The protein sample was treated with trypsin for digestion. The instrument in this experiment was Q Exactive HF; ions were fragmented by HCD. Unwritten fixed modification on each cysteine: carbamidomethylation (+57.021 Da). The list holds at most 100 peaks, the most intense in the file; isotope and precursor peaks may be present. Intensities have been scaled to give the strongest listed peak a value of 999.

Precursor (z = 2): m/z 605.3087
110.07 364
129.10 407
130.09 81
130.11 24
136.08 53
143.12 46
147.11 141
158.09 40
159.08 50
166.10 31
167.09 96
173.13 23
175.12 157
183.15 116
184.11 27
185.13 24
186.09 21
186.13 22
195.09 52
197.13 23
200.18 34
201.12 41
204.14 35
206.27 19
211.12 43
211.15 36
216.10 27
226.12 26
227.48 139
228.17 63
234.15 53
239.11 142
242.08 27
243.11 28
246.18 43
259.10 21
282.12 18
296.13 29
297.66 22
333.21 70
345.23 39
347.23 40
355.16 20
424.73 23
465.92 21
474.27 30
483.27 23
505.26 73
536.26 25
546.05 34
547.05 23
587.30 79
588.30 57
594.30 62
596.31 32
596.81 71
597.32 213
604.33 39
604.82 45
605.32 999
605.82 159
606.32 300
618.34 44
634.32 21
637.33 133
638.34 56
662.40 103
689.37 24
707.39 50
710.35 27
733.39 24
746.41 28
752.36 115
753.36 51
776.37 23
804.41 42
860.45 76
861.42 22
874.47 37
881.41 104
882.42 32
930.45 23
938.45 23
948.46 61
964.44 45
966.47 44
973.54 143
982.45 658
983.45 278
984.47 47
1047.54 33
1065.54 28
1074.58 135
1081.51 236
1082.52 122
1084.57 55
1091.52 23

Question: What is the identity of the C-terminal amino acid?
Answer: R, that is, arginine.

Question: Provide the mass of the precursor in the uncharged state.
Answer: From (m/z − 1.00728) × 2 we get 1208.603 Da.

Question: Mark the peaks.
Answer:
y1: 175.12
y3: 345.23
y4: 474.27
y5: 637.33
y6: 752.36
y7: 881.41
y8: 982.45
y9: 1081.51
b2: 228.17
y1-NH3: 158.09
y8-H2O: 964.44
b2-NH3: 211.15
a2: 200.18
p-H2O^2+: 596.31
imm Y: 136.08
y6 M+1: 753.36
y7 M+1: 882.42
y8 M+1: 983.45
y9 M+1: 1082.52

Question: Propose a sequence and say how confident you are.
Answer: KVTEDYEGIR
Match probability: 99%

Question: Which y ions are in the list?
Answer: y1, y3, y4, y5, y6, y7, y8 and y9.

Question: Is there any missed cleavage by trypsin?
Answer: Count: 1. Location: after K1.